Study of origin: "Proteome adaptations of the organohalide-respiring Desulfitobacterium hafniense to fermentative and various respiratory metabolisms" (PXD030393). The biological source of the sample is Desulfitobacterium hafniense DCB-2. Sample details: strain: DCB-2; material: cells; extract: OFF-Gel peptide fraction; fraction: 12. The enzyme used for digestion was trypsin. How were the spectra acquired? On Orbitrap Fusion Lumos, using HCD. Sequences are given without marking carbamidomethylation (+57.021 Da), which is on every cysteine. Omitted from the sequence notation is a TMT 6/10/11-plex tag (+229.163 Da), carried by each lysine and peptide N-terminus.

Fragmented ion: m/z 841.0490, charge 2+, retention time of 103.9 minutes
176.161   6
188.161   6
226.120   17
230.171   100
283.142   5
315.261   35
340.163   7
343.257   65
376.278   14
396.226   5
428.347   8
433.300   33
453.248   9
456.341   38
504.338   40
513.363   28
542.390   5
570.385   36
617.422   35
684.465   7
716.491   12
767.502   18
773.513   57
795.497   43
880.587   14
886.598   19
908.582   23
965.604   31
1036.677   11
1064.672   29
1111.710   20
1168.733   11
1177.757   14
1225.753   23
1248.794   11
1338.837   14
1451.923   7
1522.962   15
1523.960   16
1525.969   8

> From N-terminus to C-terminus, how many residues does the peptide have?
Length: 13 residues.

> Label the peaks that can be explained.
| m/z | ion |
|---|---|
| 376.278 | y1 |
| 433.300 | y2 |
| 504.338 | y3 |
| 617.422 | y4 |
| 716.491 | y5 |
| 773.513 | y6 |
| 886.598 | y7 |
| 1111.710 | y9 |
| 1168.733 | y10 |
| 1225.753 | y11 |
| 1338.837 | y12 |
| 343.257 | b1 |
| 456.341 | b2 |
| 513.363 | b3 |
| 570.385 | b4 |
| 795.497 | b6 |
| 908.582 | b7 |
| 965.604 | b8 |
| 1064.672 | b9 |
| 1177.757 | b10 |
| 1248.794 | b11 |
| 315.261 | a1 |
| 428.347 | a2 |
| 542.390 | a4 |
| 767.502 | a6 |
| 880.587 | a7 |
| 1036.677 | a9 |
| 226.120 | int(PQ) |
| 283.142 | int(GPQ) |
| 340.163 | int(GGPQ) |
| 396.226 | int(GPQI) |
| 230.171 | intact tag |

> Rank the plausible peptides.
LLGGPQIGVIAGK
Probability correct: 99%
Alternative assignments: none found

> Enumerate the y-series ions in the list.
y1, y2, y3, y4, y5, y6, y7, y9, y10, y11 and y12.

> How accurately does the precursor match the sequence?
The theoretical m/z is 841.0425, which gives an error of +7.8 ppm.

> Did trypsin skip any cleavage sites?
Missed sites: 0.